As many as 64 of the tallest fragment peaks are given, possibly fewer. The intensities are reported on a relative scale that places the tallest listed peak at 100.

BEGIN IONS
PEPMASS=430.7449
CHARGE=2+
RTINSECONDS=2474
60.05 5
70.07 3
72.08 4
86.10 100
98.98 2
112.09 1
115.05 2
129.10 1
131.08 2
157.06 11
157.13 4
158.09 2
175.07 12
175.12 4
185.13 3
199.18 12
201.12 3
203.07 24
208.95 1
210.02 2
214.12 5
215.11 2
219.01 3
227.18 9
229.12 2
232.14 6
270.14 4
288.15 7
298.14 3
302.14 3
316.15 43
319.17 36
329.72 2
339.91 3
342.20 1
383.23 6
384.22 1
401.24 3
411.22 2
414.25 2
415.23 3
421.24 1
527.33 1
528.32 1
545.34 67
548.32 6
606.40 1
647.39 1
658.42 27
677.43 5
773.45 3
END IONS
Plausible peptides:
1) SDLLLSGR (confidence 0.99)
Modifications: none | Formula: C36H65N11O13 | Calculated monoisotopic mass: 859.4763 Da | Mass error: -1.3 ppm | Explained intensity: 84% | Cleavages seen: 6 of 7 | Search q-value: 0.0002 | Protein match: Protein arginine N-methyltransferase 5 (PRMT5, O14744) | Taxon: Homo sapiens | Precursor neutral mass: 859.475 Da | Order not fixed by the main ion series: none
Fragment annotation:
y1+ 175.12
y2+ 232.14
y3+ 319.17
y5+ 545.34
y6+ 658.42
y6++ 329.72
y7+ 773.45
b2+ 203.07
b3+ 316.15
y1-NH3+ 158.09
y2-NH3+ 215.11
y3-NH3+ 302.14
y4-H2O+ 414.25
y4-NH3+ 415.23
y5-H2O+ 527.33
y5-NH3+ 528.32
b3-H2O+ 298.14
b4-H2O+ 411.22
a1+ 60.05
a2+ 175.07
a3+ 288.15
int. LL-CO 199.18
int. LS 201.12
int. LL 227.18
int. DL 229.12
int. DLL 342.20
imm L/I 86.10
imm R-NH3 112.09

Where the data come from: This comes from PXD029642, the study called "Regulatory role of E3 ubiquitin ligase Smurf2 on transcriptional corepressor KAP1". The material is from Homo sapiens. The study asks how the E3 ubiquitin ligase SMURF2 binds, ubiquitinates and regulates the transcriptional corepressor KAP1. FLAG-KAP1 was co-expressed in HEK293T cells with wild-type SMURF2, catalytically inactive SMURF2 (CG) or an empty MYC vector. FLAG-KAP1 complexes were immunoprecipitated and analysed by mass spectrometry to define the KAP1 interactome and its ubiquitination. The sample: strain: HEK293T; material: cells; genotype: FLAG-KAP1 overexpression. The protein sample was treated with trypsin for digestion. MS2 spectra: HCD, acquired on Q Exactive.